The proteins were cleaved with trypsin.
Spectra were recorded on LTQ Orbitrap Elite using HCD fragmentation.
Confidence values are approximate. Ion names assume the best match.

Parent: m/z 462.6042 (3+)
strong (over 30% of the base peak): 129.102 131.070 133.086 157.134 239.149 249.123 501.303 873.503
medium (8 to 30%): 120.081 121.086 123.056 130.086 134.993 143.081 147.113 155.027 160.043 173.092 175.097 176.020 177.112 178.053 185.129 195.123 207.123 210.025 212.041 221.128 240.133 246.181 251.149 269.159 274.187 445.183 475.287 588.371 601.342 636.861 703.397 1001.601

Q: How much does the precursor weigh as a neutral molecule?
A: M = (m/z − 1.00728) × 3 = 1384.791 Da.

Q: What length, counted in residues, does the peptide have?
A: Residues: 13.

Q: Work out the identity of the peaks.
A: 129.10: y1-H2O | 130.09: y1-NH3 | 147.11: y1 | 157.13: a2 | 185.13: b2 | 246.18: y2 | 475.29: y4 | 501.30: y9(2+) | 588.37: y5 | 601.34: y11(2+) | 636.86: y12(2+) | 703.40: y6 | 873.50: y8 | 1001.60: y9

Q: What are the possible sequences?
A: LAAEKGIDLTQVK (confident)

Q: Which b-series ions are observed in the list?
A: b2.

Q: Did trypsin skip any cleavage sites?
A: Number missed: 1, directly after K5.

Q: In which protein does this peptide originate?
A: Dihydrolipoyllysine-residue acetyltransferase component of pyruvate dehydrogenase complex, mitochondrial (Dlat, Q8BMF4), residues 359 to 371.